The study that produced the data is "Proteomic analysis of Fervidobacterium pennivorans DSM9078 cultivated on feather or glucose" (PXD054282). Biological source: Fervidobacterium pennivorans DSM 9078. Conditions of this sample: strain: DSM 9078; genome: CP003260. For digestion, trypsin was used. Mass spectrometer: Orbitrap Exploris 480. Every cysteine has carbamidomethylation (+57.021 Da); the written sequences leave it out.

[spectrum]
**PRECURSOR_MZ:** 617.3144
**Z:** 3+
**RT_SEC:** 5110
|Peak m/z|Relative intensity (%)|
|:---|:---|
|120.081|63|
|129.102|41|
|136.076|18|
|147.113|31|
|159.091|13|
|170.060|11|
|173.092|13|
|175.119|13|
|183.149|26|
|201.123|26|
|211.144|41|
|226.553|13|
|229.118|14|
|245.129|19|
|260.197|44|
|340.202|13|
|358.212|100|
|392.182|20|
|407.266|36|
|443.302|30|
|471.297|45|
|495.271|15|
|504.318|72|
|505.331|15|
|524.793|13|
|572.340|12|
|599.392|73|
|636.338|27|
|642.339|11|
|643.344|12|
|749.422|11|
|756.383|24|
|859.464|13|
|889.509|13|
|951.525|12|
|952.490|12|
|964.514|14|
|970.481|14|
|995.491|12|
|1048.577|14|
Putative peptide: HPIFFNVDMITM(+15.99)QIK
Reliability: firm, 99%
Next best: none close
Modifications: oxidation on M12
Calculated mass: 1848.9266 Da
Precursor error: -2.8 ppm
Matched intensity: 40%
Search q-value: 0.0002
Protein's organism: Fervidobacterium pennivorans
Order not shown by the fragments: H1-F4, T11-Q13
Interpreted peaks:
120.081 → imm(F)
129.102 → y1-H2O
147.113 → y1
260.197 → y2
358.212 → int(PIF)
495.271 → b4
572.340 → y5-CH4SO
636.338 → y5
642.339 → b5
749.422 → y6
756.383 → b6
970.481 → b8
995.491 → y8